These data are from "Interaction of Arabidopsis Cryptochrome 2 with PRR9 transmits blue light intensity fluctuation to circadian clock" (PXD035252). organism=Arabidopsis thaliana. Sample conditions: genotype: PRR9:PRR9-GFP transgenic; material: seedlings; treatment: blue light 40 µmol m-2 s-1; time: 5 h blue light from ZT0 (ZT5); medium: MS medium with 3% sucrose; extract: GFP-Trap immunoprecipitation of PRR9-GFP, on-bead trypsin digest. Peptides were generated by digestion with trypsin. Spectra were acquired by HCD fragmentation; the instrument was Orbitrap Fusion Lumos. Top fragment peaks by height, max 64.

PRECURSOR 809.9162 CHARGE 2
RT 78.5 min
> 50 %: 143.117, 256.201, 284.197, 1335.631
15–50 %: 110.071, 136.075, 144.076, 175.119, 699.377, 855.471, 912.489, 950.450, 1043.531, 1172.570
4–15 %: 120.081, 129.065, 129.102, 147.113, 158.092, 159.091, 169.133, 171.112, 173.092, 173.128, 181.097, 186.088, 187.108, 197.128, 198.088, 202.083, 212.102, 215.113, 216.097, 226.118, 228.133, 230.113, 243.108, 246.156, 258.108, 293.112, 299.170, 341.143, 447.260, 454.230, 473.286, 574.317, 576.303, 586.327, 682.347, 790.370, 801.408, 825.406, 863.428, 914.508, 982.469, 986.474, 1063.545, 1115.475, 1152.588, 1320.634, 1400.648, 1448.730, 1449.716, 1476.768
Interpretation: (cam)-ILYEMGGVPENIAR
How sure: 85%
Not ruled out: none of these, probability 15%
PTMs: carbamidomethylation on the N-terminus
Precursor mass error: -0.4 ppm
Share of listed intensity explained: 67%
Marked peaks: 256.201 a(2), 143.117 a(1), 1335.631 y(12), 284.197 b(2), 699.377 y(6), 912.489 y(9), 1043.531 y(10), 1172.570 y(11), 136.075 Imm-Y, 175.119 y(1), 855.471 y(8), 447.260 b(3), 473.286 y(4), 576.303 b(4), 228.133 int. NI, 1448.730 y(13), 171.112 b(1), 293.112 int. YE, 299.170 int. NIA, 682.347 y(6)-17, 197.128 int. VP, 169.133 int. VP-28, 801.408 precursor-17(2+), 246.156 y(2), 341.143 int. PEN, 454.230 int. PENI, 158.092 y(1)-17